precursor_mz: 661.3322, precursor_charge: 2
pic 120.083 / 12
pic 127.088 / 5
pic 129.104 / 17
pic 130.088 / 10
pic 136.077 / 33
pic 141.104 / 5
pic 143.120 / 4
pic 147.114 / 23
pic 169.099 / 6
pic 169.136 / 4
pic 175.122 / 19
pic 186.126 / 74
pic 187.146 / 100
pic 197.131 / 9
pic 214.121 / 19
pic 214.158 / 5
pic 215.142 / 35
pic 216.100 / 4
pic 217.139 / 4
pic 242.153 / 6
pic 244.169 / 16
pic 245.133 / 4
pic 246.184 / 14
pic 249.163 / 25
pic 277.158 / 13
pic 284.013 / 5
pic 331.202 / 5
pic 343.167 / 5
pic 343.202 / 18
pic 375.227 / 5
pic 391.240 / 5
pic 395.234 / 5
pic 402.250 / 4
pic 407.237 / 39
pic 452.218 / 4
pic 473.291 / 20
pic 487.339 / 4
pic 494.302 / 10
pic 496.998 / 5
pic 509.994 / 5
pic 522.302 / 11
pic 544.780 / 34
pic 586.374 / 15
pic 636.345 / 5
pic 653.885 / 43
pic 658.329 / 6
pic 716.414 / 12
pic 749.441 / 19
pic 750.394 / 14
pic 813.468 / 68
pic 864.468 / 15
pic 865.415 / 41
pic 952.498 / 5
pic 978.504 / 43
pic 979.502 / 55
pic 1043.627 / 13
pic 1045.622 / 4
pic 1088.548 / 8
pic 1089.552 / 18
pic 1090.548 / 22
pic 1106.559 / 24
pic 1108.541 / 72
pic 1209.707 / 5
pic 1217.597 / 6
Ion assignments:
120.083  imm F
129.104  y1-H2O
130.088  y1-NH3
147.114  y1
187.146  a2
197.131  b2-H2O
215.142  b2
246.184  y2
343.167  internal LDN
343.202  b3
375.227  y3
522.302  y4
544.780  y9-H2O^2+
636.345  y5
750.394  y6
865.415  y7
978.504  y8
979.502  y8 13C
1088.548  y9-H2O
1089.552  y9-H2O 13C
1090.548  y9-H2O 13C2
1106.559  y9
Best candidate: TLQLDNNFEVK via the M+1 peak
Probability: 0.90
Modified residues: none
Formula: C58H93N15O20
Calculated mass: 1319.6721 Da
Intensity explained: 45%
Protein: Pre-mRNA-processing factor 19 (PRPF19, Q9UMS4)
Position in protein: 429-439
Species: Homo sapiens
Stretches of unproven order: T1-L2

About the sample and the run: Organism(s): Homo sapiens. Digestion of the proteins employed trypsin. Fragmentation by HCD.